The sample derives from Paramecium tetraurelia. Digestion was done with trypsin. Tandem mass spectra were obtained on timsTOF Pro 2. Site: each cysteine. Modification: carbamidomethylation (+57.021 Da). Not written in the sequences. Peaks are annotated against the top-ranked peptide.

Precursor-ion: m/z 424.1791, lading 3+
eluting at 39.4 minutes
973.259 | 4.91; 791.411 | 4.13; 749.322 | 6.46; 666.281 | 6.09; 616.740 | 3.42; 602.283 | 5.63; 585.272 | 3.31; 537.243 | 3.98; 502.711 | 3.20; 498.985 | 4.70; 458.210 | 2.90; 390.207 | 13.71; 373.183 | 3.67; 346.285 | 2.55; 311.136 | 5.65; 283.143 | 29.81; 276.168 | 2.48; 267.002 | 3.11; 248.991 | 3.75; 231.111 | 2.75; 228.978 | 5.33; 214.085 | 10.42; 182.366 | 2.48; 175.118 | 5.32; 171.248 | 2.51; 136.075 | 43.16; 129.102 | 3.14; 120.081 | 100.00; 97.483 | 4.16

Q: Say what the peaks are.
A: y1 +R 175.12, y2 +T 276.17, y3 +N 390.21, y4 +M(ox) 537.24, y5 +E 666.28, b2 +FY 311.14, b3 +F 458.21, y3-17 373.18, y5-64 602.28, y6-64 749.32, a2 283.14, immonium F 120.08, immonium Y 136.08

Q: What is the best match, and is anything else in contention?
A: FYFM(ox)EM(ox)NTR
Assignment confidence: confident, 99%
Also possible: -

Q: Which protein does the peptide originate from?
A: Uncharacterized protein (GSPATT00001876001, A0D718), residues 286 to 294; it is shared, with other genes numbering 1.

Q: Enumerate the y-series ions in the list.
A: y1, y2, y3, y4 and y5.

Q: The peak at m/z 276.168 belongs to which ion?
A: m/z 276.168 represents y2, namely the last 2 residues (TR), charge 1+.